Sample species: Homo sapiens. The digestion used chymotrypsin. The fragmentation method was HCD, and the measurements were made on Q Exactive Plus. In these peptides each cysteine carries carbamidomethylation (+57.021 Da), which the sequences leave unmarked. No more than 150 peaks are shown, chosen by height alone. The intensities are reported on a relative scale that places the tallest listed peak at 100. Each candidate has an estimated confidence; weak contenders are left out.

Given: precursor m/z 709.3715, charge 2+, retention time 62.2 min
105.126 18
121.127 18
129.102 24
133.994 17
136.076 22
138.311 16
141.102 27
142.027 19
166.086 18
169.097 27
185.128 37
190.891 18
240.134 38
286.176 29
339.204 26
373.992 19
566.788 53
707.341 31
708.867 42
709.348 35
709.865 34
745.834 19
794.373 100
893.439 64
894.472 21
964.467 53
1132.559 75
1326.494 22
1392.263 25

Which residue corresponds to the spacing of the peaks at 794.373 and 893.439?
The distance between the peaks is 99.066, which fits the residue mass of valine (V), 99.068.

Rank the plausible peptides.
LATPAAVSGRPGSSF (99%)

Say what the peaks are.
794.373 y8 | 1132.559 y12 | 893.439 y9 | 964.467 y10 | 566.788 y12++ | 240.134 int(PAA) | 185.128 b2 | 707.341 y7 | 286.176 b3 | 169.097 int(PA) | 141.102 int(PA-CO) | 166.086 y1

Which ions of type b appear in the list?
b2 and b3.

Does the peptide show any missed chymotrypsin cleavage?
The count is 1, after L1.

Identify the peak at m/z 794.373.
The ion y8 gives the peak at m/z 794.373; it corresponds to the last 8 residues (SGRPGSSF), charge 1+.